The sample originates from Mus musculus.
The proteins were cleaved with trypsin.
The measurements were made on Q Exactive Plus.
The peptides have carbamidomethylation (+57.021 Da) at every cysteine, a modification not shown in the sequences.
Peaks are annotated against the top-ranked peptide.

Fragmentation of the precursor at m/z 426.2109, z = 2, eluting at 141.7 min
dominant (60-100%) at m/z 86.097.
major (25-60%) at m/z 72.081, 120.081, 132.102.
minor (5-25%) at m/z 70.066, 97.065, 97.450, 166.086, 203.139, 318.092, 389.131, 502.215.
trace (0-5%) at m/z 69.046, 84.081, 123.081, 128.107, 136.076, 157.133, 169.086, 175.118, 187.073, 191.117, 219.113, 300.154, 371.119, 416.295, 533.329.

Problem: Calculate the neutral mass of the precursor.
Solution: M = (m/z − 1.00728) × 2 = 850.407 Da.

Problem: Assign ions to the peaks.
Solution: 132.102 = y1 +L, 203.139 = y2 +A, 318.092 = b3 +SDD, 389.131 = b4 +A, 502.215 = b5 +L, 371.119 = b4-H2O, 187.073 = int. DA, 191.117 = int. FA-CO, 219.113 = int. FA, 300.154 = int. DAL, 86.097 = imm L/I, 120.081 = imm F

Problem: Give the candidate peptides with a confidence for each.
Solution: SDDALFAL (secure, 99%)

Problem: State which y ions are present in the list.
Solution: y1 and y2.

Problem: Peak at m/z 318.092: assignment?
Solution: The annotation at m/z 318.092 is b3, which stands for the first 3 residues (SDD), charge 1+.